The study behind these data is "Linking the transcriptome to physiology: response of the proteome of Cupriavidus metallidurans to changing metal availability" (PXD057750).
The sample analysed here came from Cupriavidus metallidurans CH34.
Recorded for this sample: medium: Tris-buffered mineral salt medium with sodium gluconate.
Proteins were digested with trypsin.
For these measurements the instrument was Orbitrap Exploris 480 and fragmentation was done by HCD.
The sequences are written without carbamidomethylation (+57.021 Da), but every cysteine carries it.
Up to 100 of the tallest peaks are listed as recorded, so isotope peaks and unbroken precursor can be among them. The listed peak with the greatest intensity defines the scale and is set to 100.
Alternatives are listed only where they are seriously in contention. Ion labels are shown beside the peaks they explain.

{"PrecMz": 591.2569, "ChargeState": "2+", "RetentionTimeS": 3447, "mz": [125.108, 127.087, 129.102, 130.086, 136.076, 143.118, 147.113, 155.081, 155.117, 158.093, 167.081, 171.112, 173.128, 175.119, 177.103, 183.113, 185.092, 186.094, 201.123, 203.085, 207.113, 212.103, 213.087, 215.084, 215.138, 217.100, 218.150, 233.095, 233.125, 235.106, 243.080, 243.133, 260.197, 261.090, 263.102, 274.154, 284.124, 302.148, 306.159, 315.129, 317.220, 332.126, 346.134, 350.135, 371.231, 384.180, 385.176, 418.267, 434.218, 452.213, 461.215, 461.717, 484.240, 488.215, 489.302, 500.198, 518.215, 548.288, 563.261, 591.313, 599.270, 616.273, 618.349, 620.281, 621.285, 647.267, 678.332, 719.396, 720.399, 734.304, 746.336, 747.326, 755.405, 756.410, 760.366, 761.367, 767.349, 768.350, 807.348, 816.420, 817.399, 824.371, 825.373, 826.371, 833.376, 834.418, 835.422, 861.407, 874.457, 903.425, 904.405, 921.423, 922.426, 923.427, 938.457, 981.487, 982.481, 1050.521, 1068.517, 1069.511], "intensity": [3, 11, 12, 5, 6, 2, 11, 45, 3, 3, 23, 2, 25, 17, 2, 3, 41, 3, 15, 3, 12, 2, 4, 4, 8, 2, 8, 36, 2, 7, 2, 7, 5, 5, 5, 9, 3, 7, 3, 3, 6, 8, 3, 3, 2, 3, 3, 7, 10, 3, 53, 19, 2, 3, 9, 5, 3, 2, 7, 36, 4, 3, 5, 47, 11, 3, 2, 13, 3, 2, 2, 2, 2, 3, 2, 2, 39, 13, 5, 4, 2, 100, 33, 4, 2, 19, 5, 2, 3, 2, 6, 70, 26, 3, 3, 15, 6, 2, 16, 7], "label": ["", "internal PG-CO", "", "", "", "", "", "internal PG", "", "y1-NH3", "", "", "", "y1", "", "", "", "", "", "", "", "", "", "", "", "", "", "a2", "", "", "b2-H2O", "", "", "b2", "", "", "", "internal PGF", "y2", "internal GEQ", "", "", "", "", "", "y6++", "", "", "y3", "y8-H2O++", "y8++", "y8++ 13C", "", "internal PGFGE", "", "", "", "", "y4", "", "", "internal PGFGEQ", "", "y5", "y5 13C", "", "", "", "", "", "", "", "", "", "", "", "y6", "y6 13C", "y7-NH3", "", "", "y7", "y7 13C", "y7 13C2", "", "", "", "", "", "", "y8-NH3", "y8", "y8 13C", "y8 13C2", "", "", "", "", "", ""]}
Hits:
* EMPGFGEQMR: near certain
Chemical formula: C49H76N14O16S2 | Error: -1.1 ppm | Explained intensity: 56% | Order not fixed by the main ion series: E1-M2
Probable second peptide in the scan: LSFDTEATVAK, 2+, precursor 591.31. Ions: y1 = 147.11 | b2 = 201.12 | y2 = 218.15 | y3 = 317.22 | y4 = 418.27 | y5 = 489.30 | y6 = 618.35 | y7 = 719.40 | y8 = 834.42 | y9 = 981.49 | y10 = 1068.52